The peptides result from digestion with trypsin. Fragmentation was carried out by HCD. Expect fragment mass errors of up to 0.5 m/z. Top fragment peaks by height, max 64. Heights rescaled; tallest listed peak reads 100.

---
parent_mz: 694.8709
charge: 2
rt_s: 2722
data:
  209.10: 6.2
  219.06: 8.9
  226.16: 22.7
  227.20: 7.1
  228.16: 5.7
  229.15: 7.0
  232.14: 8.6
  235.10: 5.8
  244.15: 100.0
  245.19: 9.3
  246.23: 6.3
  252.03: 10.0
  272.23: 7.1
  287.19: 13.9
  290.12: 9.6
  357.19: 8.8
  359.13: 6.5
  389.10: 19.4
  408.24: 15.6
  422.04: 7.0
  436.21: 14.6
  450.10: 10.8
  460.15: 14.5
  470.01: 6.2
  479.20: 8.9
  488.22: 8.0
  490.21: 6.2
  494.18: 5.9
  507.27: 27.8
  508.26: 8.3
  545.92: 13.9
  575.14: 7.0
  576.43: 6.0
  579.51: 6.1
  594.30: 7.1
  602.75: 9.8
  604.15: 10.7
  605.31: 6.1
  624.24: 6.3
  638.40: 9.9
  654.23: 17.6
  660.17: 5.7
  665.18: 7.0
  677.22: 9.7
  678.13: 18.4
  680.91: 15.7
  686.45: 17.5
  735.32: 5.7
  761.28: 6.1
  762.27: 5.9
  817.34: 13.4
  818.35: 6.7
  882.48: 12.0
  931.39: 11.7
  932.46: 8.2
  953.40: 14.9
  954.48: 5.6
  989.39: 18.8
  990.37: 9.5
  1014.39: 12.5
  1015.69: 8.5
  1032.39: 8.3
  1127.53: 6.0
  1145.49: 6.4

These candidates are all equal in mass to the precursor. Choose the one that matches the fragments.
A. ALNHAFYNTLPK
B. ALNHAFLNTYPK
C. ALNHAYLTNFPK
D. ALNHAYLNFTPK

A = ALNHAFYNTLPK. Per candidate, the matched b and y ions number 14 for A, 11 for B, 8 for C and 8 for D.

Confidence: 99%
Assignments: 244.15 y(2), 507.27 b(5), 226.16 y(2)-H2O, 654.23 b(6), 408.24 a(4), 953.40 y(8), 436.21 b(4), 545.92 y(9)^2, 817.34 b(7), 1014.39 b(9)-H2O, 882.48 y(7), 931.39 b(8), 602.75 y(10)^2, 479.20 a(5), 357.19 y(3), 1032.39 b(9), 508.26 b(5) M+1, 932.46 b(8) M+1, 818.35 b(7) M+1, 359.13 y(6)-H2O^2, 1145.49 b(10), 490.21 b(5)-NH3, 1127.53 b(10)-H2O, 735.32 y(6), 954.48 y(8) M+1